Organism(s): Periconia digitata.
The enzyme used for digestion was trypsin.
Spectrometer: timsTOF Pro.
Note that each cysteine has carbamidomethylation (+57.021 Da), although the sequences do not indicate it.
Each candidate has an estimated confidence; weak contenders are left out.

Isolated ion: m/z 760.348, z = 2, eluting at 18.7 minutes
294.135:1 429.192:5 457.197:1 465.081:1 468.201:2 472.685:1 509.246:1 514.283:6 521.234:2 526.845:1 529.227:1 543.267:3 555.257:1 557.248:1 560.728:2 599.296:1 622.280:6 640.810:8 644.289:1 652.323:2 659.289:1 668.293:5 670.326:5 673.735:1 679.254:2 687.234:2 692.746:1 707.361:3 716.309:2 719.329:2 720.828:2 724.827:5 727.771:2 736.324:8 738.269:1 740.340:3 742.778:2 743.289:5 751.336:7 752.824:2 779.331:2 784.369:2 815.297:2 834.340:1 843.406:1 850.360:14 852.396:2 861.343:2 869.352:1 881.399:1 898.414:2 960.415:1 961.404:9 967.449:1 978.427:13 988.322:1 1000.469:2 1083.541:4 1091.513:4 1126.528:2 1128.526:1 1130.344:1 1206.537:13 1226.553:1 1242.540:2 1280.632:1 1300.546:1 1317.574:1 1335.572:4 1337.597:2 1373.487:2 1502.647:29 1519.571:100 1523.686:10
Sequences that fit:
* ALEDLQNNTQDMK (confidence 0.99)
Modified residues: none
Monoisotopic mass: 1518.6984 Da
Matched intensity: 34%
Backbone bonds with an ion: 10 of 12
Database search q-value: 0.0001
Protein: 40S ribosomal protein S7 (PDIGIT_LOCUS3945, A0A9W4U8S5)
Location: 69-81
Protein's organism: Periconia digitata
Observed mass: 1518.681 Da
Specificity: one end was not made by the enzyme
Marked peaks:
429.192  b4
521.234  y4
622.280  y5
652.323  b6-H2O
659.289  y11-H2O++
668.293  y11++
670.326  b6
716.309  y12-NH3++
724.827  y12++
736.324  y6
751.336  prec-H2O++
784.369  b7
850.360  y7
881.399  b8-NH3
898.414  b8
960.415  y8-H2O
961.404  y8-NH3
978.427  y8
1091.513  y9
1206.537  y10
1242.540  b11
1317.574  y11-H2O
1335.572  y11